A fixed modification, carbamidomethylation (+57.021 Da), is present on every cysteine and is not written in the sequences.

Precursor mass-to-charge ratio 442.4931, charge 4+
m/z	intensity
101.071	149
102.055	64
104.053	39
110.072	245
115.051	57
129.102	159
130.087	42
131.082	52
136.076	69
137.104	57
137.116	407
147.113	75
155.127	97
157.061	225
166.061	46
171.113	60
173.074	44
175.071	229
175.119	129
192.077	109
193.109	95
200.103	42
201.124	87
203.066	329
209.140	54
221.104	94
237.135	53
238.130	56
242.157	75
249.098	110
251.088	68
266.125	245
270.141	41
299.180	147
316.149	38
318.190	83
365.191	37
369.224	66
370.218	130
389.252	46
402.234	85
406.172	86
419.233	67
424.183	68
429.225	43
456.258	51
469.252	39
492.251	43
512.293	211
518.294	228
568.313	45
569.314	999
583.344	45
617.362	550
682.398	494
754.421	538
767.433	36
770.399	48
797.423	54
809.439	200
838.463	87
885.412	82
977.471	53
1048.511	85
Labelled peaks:
- 101.071: immonium Q
- 102.055: immonium E
- 110.072: immonium H
- 136.076: immonium Y
- 137.116: y1-H2O
- 155.127: y1
- 238.130: y5+++
- 318.190: y2
- 429.225: y3-H2O
- 469.252: y7++
- 583.344: y4
- 809.439: y6
Candidate sequences:
1) IK(+8)QHVESQPEK(+8)EYK(+8), probability 0.75

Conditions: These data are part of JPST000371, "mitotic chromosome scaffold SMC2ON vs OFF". The sample was taken from Gallus gallus. Sample details: material: mitotic chromosome scaffold; silac mix: SMC2 on versus SMC2 off. Proteins were digested with trypsin. Spectra from LTQ Orbitrap Velos.